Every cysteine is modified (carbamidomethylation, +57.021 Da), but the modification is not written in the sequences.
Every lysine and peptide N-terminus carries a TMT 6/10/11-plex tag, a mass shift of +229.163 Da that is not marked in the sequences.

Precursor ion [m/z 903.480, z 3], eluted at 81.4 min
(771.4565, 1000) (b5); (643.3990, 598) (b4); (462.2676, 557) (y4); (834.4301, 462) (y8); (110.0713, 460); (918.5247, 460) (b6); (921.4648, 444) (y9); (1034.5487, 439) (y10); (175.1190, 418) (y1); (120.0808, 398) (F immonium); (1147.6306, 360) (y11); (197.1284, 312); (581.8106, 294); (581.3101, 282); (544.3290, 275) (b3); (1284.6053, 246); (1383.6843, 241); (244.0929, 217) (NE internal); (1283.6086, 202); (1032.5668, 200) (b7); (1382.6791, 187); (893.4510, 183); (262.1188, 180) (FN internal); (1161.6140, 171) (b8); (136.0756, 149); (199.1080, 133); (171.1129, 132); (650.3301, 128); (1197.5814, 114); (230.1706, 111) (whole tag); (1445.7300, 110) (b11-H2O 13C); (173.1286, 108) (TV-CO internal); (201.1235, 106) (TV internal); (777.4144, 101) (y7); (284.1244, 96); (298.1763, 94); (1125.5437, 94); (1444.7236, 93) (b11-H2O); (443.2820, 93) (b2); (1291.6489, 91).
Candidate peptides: {"VNTVQFNEEATVILSGSIDSSIR": "firm"}
Modifications: only the fixed ones; Molecular formula: C114[13C]4H195N30[15N]O41; Matched intensity: 67%; Organism: Homo sapiens

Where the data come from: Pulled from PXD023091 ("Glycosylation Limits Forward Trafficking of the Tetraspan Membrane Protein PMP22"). Material from Homo sapiens was analysed. Experimental condition: strain: HEK293; material: cell lysate; treatment: anti-myc co-immunoprecipitation (PMP22 bait); extract: anti-myc immunoprecipitate; method: TMT 6-plex, MudPIT LC-MS/MS. The proteins underwent trypsin digestion. Frag. method: HCD.